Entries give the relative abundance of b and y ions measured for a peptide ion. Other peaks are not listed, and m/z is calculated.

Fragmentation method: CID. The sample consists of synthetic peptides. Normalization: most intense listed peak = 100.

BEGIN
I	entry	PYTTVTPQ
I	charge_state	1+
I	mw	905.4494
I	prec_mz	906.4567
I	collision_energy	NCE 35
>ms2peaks
261.123/2 b2
345.177/16 y3
362.171/10 b3
444.245/1 y4
463.219/4 b4
545.293/3 y5
562.287/20 b5
646.341/6 y6
663.335/100 b6
760.388/5 b7
END

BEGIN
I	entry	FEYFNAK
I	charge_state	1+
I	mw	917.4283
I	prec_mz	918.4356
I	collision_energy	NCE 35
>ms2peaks
277.118/8 b2
332.193/16 y3
440.182/21 b3
479.261/25 y4
587.250/6 b4
642.325/100 y5
701.293/8 b5
771.367/4 y6
772.330/36 b6
END

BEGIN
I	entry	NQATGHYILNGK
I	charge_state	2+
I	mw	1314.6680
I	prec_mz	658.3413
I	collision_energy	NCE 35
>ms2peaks
204.134/5 y2
243.109/27 b2
314.146/21 b3
318.177/18 y3
354.208/1 y6²⁺
415.194/9 b4
422.737/1 y7²⁺
431.261/32 y4
451.248/2 y8²⁺
472.215/3 b5
501.772/5 y9²⁺
537.291/34 y10²⁺
544.345/21 y5
556.778/2 b10²⁺
585.289/2 b11²⁺
601.320/13 y11²⁺
609.274/19 b6
707.409/31 y6
772.337/20 b7
844.468/26 y7
885.421/43 b8
901.489/66 y8
998.505/32 b9
1002.537/80 y9
1073.574/100 y10
1112.548/23 b10
1169.570/6 b11
END

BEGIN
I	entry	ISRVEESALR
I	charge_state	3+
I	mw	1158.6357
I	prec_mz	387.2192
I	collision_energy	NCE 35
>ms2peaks
175.119/2 y1
201.123/2 b2
223.640/3 y4²⁺
288.203/8 y2
293.171/4 b5²⁺
357.693/7 b6²⁺
359.240/8 y3
401.209/3 b7²⁺
436.727/1 b8²⁺
446.272/14 y4
480.267/10 y8²⁺
523.783/100 y9²⁺
575.315/6 y5
585.336/3 b5
714.378/2 b6
END

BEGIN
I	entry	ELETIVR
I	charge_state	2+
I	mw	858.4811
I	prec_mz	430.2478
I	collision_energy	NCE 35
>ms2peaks
175.119/31 y1
243.134/4 b2
274.187/100 y2
309.184/10 y5²⁺
372.177/2 b3
387.271/34 y3
488.319/38 y4
617.362/15 y5
END

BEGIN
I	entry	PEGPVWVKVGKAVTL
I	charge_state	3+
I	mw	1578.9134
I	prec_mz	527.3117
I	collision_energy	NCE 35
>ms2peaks
227.103/9 b2
233.150/8 y2
284.124/5 b3
294.689/6 y6²⁺
344.224/2 y7²⁺
381.177/2 b4
403.255/3 y4
408.271/10 y8²⁺
447.248/4 b8²⁺
457.805/5 y9²⁺
480.245/10 b5
496.782/12 b9²⁺
550.845/7 y10²⁺
588.372/19 y6
589.340/9 b11²⁺
600.379/3 y11²⁺
624.859/3 b12²⁺
648.906/9 y12²⁺
666.325/21 b6
674.393/24 b13²⁺
677.416/100 y13²⁺
687.440/22 y7
724.917/88 b14²⁺
741.938/22 y14²⁺
765.393/15 b7
815.535/12 y8
893.488/2 b8
914.603/3 y9
1100.683/1 y10
END

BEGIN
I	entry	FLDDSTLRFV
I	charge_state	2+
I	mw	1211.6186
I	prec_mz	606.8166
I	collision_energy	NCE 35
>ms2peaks
261.160/26 b2
265.155/28 y2
376.187/15 b3
419.227/2 y7²⁺
421.256/32 y3
474.743/23 b8²⁺
476.740/1 y8²⁺
491.214/19 b4
533.282/6 y9²⁺
534.340/50 y4
548.277/58 b9²⁺
578.246/10 b5
635.388/21 y5
679.293/6 b6
722.420/22 y6
792.377/7 b7
837.446/23 y7
948.479/65 b8
952.473/100 y8
1065.557/3 y9
1095.547/6 b9
END

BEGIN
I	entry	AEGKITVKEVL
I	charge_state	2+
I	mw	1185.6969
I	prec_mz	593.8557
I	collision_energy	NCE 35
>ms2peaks
201.087/11 b2
231.170/9 y2
258.108/4 b3
350.205/2 b7²⁺
360.213/3 y3
386.203/11 b4
414.253/8 b8²⁺
465.305/3 y8²⁺
478.774/28 b9²⁺
488.308/23 y4
493.816/100 y9²⁺
499.287/35 b5
528.308/91 b10²⁺
558.337/9 y10²⁺
587.376/5 y5
600.335/5 b6
688.424/32 y6
699.404/44 b7
801.508/31 y7
827.499/17 b8
929.603/1 y8
956.541/13 b9
986.624/8 y9
1055.609/4 b10
END

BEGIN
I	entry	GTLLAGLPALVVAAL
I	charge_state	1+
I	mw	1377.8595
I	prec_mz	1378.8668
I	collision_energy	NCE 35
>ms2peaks
626.387/4 b7
753.487/20 y8
794.477/5 b9
866.571/1 y9
907.561/14 b10
923.592/3 y10
994.630/2 y11
1006.630/31 b11
1105.698/31 b12
1107.714/4 y12
1176.735/40 b13
1220.798/1 y13
1247.772/100 b14
END

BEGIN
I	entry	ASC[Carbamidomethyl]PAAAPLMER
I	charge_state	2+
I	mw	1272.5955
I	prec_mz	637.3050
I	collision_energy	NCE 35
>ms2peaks
304.162/2 y2
319.107/13 b3
416.160/2 b4
435.202/2 y3
478.255/14 y9²⁺
487.197/7 b5
548.286/1 y4
558.234/75 b6
601.786/4 y11²⁺
629.271/32 b7
645.339/37 y5
716.376/33 y6
726.324/1 b8
787.413/17 y7
839.408/1 b9
858.450/4 y8
955.503/100 y9
970.448/2 b10
1099.491/1 b11
END

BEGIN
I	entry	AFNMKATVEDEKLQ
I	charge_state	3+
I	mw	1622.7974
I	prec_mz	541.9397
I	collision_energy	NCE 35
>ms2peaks
219.113/11 b2
260.160/3 y2
316.666/4 y5²⁺
333.156/4 b3
381.187/9 y6²⁺
382.692/2 b7²⁺
388.255/8 y3
430.722/9 y7²⁺
432.226/6 b8²⁺
464.196/4 b4
481.245/2 y8²⁺
496.747/12 b9²⁺
517.298/10 y4
554.261/7 b10²⁺
580.812/7 y10²⁺
592.291/2 b5
618.782/2 b11²⁺
632.325/34 y5
646.332/12 y11²⁺
663.328/1 b6
682.829/2 b12²⁺
703.353/100 y12²⁺
739.371/19 b13²⁺
761.368/21 y6
764.376/8 b7
776.887/2 y13²⁺
860.436/1 y7
863.444/14 b8
992.487/2 b9
END